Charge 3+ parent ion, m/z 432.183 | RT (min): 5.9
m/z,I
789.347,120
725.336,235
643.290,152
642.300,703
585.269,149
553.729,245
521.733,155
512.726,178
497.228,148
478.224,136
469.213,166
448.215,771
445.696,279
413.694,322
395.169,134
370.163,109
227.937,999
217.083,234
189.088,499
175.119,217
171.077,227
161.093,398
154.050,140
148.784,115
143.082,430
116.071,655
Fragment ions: 161.093 = a2, 171.077 = b2-18, 175.119 = y1, 189.088 = b2, 217.083 = internal-SE, 395.169 = y7^2, 413.694 = y8-64^2, 445.696 = y8^2, 448.215 = y4, 521.733 = y10-64^2, 553.729 = y10^2, 585.269 = y5, 642.300 = y6, 725.336 = y7-64
Putative peptide: STSETM[+15.9949]GHSADR, probability 0.99
Chemical formula: C48H79N17O23S | Monoisotopic mass: 1293.5255 Da | Matched intensity: 58% | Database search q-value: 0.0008 | Observed mass: 1293.527 Da | Termini: one end was not made by the enzyme | Order taken from the database: S1-T2, S3-E4, S9-D11

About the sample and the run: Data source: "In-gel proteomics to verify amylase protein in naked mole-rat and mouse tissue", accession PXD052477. Species listed for the study: Mus musculus and Heterocephalus glaber. The sample: extract: in-gel tryptic digest. Digestion was done with trypsin. Instrument and fragmentation method: Orbitrap Exploris 480, HCD.